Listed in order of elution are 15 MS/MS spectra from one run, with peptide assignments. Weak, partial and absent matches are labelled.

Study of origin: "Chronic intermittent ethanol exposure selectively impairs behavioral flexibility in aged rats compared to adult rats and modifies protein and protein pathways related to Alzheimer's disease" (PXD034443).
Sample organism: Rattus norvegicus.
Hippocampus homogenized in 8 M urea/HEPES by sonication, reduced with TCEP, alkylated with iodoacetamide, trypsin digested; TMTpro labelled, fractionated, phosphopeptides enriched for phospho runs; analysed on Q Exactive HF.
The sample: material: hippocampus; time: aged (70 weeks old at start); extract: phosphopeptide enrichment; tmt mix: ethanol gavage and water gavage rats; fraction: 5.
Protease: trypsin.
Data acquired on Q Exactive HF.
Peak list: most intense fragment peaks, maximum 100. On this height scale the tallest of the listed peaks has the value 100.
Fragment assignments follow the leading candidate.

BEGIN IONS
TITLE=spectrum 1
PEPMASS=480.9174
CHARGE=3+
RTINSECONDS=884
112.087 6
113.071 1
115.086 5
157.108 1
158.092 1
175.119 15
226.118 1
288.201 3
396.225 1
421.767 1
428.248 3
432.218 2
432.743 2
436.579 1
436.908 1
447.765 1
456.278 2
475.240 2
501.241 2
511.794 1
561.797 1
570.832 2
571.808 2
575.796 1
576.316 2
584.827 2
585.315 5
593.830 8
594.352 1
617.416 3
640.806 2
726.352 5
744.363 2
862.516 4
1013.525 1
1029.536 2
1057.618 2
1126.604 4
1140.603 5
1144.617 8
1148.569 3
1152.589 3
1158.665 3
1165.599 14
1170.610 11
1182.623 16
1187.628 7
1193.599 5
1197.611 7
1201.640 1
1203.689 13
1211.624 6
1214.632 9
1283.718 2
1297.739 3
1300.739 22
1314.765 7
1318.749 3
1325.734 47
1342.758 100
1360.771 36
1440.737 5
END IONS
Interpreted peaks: y1 175.119 | y3 432.218 | b2 617.416 | b4++ 421.767 | y1-H2O 157.108 | y1-NH3 158.092 | y4-H3PO4 501.241 | y6-H3PO4 726.352 | b5-H3PO4++ 456.278 | b7-H3PO4++ 584.827 | prec-NH3+++ 475.240 | prec 1440.737 | imm(R-NH3) 112.087
ID: [+304.2071]-RRPQS[+79.9663]QER (75%); or anything else (25%)

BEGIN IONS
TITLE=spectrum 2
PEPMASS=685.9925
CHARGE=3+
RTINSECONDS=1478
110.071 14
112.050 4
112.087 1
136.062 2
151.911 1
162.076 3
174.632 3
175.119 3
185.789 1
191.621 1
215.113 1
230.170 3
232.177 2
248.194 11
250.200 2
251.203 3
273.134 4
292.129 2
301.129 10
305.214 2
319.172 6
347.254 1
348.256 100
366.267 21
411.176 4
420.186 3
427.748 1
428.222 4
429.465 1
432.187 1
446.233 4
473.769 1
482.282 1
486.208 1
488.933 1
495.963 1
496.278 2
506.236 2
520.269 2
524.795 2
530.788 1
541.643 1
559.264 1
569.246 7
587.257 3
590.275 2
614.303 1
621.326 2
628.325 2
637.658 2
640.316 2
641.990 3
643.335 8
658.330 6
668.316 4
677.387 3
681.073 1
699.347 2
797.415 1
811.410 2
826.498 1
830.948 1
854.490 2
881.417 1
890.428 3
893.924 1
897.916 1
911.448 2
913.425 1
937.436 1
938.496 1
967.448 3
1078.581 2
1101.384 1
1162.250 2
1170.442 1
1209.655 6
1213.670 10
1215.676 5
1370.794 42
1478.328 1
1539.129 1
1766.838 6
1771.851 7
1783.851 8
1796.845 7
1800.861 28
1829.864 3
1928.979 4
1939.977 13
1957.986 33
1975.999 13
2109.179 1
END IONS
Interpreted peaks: y3 319.172 | b4 854.490 | b4++ 427.748 | b5++ 496.278 | b6 1078.581 | b7++ 621.326 | y2-NH3 215.113 | y9-H3PO4 967.448 | b6-H2O++ 530.788 | b9-H3PO4++ 699.347 | a4 826.498 | imm(H) 110.071 | imm(R-NH3) 112.087 | tag ion 305.214
ID: [+304.2071]-RQQHHSYSS[+79.9663]LESRG (35%); or [+304.2071]-RQQHHSYS[+79.9663]SLESRG (25%); or anything else (40%)
These differ only in where the modification sits.

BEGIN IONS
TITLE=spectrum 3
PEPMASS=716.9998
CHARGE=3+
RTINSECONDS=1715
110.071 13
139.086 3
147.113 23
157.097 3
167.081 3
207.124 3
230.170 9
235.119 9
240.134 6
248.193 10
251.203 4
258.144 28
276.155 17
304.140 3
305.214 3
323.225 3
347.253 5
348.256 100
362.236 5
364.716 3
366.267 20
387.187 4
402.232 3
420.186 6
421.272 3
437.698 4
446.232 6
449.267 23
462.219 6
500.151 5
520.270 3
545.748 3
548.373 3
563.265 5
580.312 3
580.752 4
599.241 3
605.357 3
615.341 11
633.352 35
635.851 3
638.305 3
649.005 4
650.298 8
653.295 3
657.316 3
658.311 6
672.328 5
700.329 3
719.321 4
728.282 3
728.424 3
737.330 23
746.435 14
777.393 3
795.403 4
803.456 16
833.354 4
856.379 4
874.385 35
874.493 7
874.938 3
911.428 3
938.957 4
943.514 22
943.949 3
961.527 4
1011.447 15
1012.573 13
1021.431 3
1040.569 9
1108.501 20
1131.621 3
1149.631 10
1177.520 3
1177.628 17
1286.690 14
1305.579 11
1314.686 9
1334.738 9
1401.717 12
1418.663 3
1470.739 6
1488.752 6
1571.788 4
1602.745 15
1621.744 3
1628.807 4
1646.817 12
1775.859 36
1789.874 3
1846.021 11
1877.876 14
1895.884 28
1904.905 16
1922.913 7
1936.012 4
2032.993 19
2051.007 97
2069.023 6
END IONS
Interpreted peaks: y7 856.379 | y7-NH3++ 420.186 | b8-H2O++ 638.305 | b14-H3PO4++ 938.957 | imm(H) 110.071 | tag ion 305.214
ID: [+304.2071]-FLRSC[+57.0215]S[+79.9663]ASC[+57.0215]MPHGVR (30%); or anything else (70%)

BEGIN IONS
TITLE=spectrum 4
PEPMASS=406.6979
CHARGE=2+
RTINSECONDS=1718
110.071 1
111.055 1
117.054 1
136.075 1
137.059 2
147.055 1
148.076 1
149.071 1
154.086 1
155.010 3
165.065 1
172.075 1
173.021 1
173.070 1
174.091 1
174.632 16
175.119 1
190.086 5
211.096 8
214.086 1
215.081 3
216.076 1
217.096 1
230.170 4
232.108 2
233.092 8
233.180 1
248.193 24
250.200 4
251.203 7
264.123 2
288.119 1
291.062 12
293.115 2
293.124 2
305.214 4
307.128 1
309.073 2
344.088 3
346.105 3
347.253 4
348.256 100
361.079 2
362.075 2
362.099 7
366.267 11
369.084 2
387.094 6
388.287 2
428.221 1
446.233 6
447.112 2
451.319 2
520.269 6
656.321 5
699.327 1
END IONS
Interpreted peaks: no assignments
ID: no confident match

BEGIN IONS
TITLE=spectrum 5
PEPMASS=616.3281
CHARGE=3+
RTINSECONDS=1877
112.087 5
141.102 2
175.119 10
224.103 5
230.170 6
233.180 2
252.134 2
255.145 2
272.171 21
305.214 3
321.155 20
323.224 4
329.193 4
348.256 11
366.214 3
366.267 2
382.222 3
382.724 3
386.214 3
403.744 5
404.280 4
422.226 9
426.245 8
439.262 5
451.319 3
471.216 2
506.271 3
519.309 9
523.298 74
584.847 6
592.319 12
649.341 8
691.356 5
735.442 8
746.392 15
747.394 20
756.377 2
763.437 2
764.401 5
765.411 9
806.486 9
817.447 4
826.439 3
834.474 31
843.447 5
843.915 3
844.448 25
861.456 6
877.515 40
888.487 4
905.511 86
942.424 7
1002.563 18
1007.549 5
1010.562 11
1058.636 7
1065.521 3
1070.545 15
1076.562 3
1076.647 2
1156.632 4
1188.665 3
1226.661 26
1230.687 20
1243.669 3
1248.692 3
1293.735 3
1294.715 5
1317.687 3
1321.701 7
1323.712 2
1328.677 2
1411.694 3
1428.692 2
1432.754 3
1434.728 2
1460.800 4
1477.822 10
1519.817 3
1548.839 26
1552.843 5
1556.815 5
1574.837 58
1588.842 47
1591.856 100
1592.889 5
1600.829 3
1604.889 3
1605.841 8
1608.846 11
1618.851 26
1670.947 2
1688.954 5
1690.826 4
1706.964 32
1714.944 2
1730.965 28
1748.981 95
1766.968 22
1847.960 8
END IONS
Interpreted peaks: y1 175.119 | y2 272.171 | y8 1328.677 | b1 404.280 | b2 519.309 | b4 691.356 | y2-NH3 255.145 | y6-H3PO4 1058.636 | y8-H3PO4 1230.687 | b8-H3PO4 1477.822 | imm(R-NH3) 112.087 | tag ion 305.214
ID: [+304.2071]-VDGDREK[+304.2071]S[+79.9663]PR (50%); or anything else (50%)

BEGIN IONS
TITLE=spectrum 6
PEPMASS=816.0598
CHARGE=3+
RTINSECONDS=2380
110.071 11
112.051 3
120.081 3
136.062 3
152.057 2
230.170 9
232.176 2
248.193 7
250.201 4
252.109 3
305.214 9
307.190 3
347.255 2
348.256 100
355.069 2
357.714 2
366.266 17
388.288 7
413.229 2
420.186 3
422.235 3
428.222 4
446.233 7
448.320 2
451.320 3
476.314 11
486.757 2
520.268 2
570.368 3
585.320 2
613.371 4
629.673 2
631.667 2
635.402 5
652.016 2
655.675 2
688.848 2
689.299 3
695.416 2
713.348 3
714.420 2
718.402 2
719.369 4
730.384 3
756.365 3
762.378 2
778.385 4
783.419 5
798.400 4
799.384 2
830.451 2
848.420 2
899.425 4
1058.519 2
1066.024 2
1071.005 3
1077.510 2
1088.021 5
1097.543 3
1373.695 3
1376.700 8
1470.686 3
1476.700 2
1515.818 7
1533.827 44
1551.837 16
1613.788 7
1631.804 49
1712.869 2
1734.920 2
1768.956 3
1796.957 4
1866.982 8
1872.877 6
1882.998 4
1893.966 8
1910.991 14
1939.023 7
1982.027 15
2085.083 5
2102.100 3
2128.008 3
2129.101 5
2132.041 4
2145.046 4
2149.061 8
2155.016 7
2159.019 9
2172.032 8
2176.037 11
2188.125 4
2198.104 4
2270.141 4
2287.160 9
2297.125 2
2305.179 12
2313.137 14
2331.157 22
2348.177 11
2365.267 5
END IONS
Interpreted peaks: no assignments
ID: unassigned

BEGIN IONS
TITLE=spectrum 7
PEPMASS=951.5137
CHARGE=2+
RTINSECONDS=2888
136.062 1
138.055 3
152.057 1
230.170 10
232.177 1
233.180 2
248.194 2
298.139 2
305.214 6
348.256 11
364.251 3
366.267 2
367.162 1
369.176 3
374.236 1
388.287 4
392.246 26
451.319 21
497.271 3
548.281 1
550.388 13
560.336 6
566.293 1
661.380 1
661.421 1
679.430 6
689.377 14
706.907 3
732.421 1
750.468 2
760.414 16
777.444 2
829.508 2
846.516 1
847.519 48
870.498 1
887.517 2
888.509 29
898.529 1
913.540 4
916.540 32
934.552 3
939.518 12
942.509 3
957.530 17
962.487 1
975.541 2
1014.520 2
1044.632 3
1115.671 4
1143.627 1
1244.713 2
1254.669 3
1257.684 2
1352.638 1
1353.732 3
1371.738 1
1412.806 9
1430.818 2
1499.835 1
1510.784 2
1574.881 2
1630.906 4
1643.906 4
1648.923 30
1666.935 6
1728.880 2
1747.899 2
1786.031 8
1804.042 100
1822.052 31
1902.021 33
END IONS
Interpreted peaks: no assignments
ID: no confident match

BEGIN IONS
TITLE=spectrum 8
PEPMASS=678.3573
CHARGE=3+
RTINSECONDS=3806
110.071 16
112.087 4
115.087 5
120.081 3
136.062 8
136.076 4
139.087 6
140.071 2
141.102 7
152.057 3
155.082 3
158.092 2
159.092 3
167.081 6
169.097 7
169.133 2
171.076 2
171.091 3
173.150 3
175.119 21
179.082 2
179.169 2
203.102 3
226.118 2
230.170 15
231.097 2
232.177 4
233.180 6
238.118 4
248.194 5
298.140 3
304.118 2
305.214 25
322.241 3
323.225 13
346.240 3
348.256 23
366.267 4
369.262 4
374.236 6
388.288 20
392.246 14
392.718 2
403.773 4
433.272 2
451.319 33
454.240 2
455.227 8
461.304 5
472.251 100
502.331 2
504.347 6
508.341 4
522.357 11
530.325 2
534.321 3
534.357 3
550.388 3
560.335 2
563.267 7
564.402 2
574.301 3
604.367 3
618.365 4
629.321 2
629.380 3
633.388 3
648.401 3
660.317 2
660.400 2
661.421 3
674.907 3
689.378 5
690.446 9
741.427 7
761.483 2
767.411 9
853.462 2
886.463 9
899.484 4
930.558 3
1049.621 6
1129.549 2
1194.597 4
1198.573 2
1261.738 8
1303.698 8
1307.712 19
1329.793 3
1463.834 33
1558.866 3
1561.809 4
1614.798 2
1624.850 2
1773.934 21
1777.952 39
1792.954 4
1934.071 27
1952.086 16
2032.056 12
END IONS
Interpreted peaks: y1 175.119 | y4 472.251 | y8 886.463 | y10 1129.549 | b1++ 369.262 | b4++ 574.301 | b8 1561.809 | y1-NH3 158.092 | y4-H2O 454.240 | y4-NH3 455.227 | y11-H3PO4 1198.573 | b2-H3PO4++ 403.773 | b4-H3PO4 1049.621 | b6-H3PO4++ 618.365 | b7-H3PO4++ 674.907 | b8-H3PO4 1463.834 | int. PAE 298.140 | imm(R-NH3) 112.087 | tag ion 305.214
ID: [+304.2071]-K[+304.2071]S[+79.9663]QDSVLDPAER (95%)

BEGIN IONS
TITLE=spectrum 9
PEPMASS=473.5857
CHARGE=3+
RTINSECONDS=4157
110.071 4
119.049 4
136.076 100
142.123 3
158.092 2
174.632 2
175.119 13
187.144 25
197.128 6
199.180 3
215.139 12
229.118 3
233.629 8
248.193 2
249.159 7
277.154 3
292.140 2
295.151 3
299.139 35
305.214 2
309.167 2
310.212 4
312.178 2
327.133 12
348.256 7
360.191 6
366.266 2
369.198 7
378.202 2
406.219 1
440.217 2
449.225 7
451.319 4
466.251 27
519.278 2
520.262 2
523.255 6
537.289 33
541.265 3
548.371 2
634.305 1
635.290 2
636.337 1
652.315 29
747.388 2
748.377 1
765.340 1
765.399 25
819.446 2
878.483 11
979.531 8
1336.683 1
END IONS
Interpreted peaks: no assignments
ID: unknown

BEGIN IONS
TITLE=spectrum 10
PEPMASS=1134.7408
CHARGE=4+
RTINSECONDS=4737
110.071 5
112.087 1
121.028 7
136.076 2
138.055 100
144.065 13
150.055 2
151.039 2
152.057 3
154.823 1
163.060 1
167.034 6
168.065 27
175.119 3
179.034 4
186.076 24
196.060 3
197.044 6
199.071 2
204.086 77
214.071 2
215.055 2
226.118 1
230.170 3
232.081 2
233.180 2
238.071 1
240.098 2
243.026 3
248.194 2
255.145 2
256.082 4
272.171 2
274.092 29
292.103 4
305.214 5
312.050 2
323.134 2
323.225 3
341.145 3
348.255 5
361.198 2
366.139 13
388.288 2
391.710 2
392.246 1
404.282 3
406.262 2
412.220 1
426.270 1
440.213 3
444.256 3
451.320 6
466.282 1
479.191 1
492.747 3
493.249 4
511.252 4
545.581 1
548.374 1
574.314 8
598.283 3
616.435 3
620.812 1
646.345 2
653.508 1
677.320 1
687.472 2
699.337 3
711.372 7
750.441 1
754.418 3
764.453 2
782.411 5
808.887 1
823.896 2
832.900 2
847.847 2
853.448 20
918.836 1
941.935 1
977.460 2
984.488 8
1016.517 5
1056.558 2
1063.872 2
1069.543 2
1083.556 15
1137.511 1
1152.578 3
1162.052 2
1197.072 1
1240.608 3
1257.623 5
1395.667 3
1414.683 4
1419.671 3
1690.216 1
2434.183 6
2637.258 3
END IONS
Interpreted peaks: no assignments
ID: unidentified

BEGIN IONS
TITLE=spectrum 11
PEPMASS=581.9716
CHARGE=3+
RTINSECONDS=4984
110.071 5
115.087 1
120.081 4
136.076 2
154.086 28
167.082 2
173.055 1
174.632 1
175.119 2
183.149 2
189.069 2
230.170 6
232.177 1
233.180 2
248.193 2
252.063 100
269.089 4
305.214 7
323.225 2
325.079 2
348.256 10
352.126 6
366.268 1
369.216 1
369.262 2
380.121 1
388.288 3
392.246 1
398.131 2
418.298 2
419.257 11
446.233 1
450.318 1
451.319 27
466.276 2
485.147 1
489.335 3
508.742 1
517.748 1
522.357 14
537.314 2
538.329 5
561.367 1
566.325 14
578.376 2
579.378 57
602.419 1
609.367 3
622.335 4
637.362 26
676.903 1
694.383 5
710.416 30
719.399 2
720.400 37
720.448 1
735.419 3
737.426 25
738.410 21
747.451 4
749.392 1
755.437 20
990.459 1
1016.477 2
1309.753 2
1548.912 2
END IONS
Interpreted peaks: no assignments
ID: no peptide assigned

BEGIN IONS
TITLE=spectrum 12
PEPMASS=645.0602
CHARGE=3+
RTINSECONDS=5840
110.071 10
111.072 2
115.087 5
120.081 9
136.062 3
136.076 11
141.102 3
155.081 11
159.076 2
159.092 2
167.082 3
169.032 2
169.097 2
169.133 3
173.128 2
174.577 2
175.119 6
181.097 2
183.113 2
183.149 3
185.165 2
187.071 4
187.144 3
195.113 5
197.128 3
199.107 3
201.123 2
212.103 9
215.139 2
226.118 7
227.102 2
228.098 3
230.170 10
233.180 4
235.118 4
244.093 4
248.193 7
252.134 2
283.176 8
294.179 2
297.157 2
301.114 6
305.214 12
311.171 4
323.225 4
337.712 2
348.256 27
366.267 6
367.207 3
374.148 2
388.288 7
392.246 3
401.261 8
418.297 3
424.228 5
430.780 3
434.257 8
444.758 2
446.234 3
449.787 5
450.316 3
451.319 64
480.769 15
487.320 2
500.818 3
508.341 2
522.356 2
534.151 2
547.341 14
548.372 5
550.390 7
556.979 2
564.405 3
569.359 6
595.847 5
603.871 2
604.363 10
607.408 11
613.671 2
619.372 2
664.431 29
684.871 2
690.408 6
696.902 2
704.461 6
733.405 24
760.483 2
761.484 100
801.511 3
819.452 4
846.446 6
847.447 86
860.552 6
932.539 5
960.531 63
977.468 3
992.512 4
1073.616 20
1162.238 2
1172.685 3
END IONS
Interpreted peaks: no assignments
ID: unidentified

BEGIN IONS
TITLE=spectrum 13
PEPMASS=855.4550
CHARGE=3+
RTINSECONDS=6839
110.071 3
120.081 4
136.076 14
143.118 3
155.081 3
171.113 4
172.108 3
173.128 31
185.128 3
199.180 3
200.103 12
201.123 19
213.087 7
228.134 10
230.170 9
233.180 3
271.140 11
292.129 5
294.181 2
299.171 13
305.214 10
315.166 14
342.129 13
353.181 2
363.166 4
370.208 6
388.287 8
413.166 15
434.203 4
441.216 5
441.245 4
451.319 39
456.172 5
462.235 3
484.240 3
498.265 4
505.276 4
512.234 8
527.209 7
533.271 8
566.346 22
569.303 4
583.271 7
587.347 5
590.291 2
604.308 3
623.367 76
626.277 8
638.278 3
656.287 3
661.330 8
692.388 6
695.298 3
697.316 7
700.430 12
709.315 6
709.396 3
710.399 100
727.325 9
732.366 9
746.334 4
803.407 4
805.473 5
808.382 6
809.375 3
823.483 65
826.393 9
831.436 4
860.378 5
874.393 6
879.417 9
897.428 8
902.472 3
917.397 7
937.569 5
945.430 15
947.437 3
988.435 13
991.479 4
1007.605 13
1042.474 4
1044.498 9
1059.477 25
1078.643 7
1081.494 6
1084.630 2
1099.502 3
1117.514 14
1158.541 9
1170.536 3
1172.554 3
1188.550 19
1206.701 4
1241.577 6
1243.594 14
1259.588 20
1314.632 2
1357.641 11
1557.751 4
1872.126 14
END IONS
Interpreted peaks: no assignments
ID: unidentified

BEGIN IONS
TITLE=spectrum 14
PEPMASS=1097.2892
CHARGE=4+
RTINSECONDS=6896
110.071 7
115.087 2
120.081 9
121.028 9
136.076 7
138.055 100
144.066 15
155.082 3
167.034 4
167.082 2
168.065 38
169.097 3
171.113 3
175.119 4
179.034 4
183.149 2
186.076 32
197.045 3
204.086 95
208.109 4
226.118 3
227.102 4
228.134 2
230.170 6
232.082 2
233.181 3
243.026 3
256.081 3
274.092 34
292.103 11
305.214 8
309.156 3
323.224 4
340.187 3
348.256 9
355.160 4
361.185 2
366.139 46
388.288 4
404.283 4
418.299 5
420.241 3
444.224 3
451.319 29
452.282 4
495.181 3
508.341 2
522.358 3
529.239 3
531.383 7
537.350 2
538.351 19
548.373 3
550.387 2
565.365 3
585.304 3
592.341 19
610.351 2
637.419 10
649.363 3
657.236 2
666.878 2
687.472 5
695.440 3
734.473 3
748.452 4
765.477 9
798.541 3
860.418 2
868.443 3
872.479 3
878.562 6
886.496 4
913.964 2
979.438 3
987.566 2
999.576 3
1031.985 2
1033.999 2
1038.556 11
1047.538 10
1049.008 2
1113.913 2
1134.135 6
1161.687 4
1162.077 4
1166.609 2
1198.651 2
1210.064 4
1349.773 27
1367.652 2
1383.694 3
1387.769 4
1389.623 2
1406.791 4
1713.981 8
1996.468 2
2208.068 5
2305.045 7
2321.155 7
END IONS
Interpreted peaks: y1 451.319 | y2 538.351 | y3 637.419 | y4 765.477 | y5 878.562 | y9 1349.773 | y10 1406.791 | y13 1713.981 | b1 452.282 | b15++ 1031.985 | b18++ 1210.064 | y4-NH3 748.452 | y9-NH3++ 666.878 | b3-H3PO4 592.341 | b9-H3PO4 1198.651 | b17-H3PO4 2208.068 | b18-H3PO4 2321.155 | int. PPN 309.156 | int. PPNYL 585.304 | imm(H) 110.071 | imm(F) 120.081 | imm(Y) 136.076 | tag ion 305.214
ID: [+304.2071]-FAS[+79.9663]PPSLPDMQHIQEENLSS[+79.9663]PPLGPPNYLQVSK[+304.2071] (40%); or [+304.2071]-FASPPS[+79.9663]LPDMQHIQEENLSS[+79.9663]PPLGPPNYLQVSK[+304.2071] (35%); or [+304.2071]-FAS[+79.9663]PPSLPDMQHIQEENLS[+79.9663]SPPLGPPNYLQVSK[+304.2071] (10%); or [+304.2071]-FASPPS[+79.9663]LPDMQHIQEENLS[+79.9663]SPPLGPPNYLQVSK[+304.2071] (5%)
These differ only in where the modification sits.

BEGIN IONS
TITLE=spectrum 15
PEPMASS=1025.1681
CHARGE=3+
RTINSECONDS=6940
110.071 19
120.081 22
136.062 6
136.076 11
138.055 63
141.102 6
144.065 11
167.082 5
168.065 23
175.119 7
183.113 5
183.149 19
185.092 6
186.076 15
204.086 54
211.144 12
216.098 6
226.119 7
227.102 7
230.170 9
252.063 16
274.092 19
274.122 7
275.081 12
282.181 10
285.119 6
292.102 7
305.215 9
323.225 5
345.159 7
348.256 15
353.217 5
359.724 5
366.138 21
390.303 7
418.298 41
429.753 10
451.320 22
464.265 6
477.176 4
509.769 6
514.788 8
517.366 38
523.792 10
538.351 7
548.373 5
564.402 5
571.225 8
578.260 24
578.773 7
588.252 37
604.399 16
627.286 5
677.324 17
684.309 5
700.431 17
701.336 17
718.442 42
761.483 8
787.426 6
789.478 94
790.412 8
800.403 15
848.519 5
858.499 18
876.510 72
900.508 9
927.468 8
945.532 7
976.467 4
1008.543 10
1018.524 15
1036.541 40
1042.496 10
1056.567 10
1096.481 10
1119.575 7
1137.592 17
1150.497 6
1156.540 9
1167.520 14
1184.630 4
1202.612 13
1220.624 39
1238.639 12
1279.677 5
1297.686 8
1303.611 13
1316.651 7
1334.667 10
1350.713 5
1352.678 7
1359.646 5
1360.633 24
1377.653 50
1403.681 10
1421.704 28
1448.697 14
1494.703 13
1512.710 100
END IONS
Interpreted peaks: no assignments
ID: no confident match